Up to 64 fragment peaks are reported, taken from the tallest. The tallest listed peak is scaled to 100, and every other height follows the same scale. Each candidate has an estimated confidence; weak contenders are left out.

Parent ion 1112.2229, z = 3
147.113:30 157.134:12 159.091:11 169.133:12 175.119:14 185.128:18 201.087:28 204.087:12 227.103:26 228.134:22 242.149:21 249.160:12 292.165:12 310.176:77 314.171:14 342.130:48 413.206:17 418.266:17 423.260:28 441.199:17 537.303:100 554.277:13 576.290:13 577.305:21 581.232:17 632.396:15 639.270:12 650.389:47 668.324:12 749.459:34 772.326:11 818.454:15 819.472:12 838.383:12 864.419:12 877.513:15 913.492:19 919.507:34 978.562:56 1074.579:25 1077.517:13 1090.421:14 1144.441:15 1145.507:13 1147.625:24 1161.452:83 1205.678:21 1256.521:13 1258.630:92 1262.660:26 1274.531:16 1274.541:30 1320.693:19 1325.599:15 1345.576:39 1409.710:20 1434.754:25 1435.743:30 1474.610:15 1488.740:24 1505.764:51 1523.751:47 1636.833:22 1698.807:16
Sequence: KKEPVGDDEFIPEDVLNFDDLTADTLSALK (90%)
Error: -1.1 ppm; Matched intensity: 29%; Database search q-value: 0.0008; Protein: Serine--tRNA ligase, cytoplasmic (SARS1, P26636); Taxon: Cricetulus griseus; Measured neutral mass: 3333.647 Da; Residues the ladder does not order: K1-P4, V5-I11, P12-V15, D20-L21, A23-D24, T25-L26, S27-L29
Fragment annotation:
147.113 → y1
418.266 → y4
632.396 → y6
818.454 → y8
919.507 → y9
1147.625 → y11
1262.660 → y12
1409.710 → y13
1523.751 → y14
1636.833 → y15
242.149 → b4^2
1258.630 → b11
1698.807 → b15
342.130 → int PED
441.199 → int PEDV
554.277 → int PEDVL
668.324 → int PEDVLN

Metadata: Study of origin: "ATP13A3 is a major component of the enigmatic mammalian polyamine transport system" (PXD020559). Origin (species): Cricetulus griseus. The study asks why mutant Chinese hamster ovary cells (CHO-MG) take up less polyamine and resist the polyamine synthesis inhibitor MGBG. Label-free membrane proteomics compared four biological replicates each of wild-type CHO and CHO-MG cells, alongside genome sequencing and knockdown or complementation of ATP13A3. Sample details: strain: CHO cells; material: cells; extract: membrane fraction. Protease: trypsin. Instrument of acquisition: Q Exactive HF. Fragment peaks have been charge-reduced to 1+ wherever their charge could be determined.